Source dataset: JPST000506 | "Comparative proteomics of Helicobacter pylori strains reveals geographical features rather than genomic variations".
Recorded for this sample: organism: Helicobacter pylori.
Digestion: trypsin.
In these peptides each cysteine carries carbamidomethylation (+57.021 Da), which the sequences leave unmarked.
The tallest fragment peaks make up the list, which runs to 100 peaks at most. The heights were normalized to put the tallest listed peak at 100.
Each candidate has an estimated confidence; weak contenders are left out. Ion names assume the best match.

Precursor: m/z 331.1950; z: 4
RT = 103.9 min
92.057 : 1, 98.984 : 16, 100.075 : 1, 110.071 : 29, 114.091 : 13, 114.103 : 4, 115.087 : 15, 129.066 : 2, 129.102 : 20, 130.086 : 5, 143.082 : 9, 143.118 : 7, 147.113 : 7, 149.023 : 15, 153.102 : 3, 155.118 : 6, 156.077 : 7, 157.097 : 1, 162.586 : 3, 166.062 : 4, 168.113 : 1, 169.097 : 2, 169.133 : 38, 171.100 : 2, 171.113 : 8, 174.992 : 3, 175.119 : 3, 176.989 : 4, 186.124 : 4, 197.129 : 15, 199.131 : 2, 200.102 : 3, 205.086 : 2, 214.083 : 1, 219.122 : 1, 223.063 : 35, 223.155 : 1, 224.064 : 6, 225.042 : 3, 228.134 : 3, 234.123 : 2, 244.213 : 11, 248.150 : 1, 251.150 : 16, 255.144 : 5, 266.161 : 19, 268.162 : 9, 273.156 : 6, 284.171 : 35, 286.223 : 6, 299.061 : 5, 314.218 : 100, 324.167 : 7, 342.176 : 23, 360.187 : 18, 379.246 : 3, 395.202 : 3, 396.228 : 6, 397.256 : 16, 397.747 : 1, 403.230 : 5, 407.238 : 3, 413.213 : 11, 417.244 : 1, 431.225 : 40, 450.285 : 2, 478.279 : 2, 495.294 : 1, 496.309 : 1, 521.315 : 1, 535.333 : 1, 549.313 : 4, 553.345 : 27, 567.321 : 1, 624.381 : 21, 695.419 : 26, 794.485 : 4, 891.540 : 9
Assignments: imm H = 110.071 | y1-H2O+ = 129.102 | y1-NH3+ = 130.086 | y1+ = 147.113 | b2-H2O+ = 168.113 | b2-NH3+ = 169.097 | b2+ = 186.124 | y3++ = 199.131 | int. AAG = 200.102 | int. AGV = 228.134 | b3-H2O+ = 255.144 | y2-H2O+ = 266.161 | b3+ = 273.156 | y2+ = 284.171 | b4-H2O+ = 342.176 | b4+ = 360.187 | y3-H2O+ = 379.246 | y3+ = 397.256 | y8++ = 397.747 | a5+ = 403.230 | int. GVIH = 407.238 | b5-H2O+ = 413.213 | b5+ = 431.225 | int. PVAAGV = 495.294 | y5+ = 553.345 | y6+ = 624.381 | y7+ = 695.419 | y8+ = 794.485 | y9+ = 891.540
Suggested sequence: KGSSAPVAAGVIHK, probability 99%
Modified residues: none
Molecular formula: C58H100N18O17
Error: -0.4 ppm
Explained intensity: 46%
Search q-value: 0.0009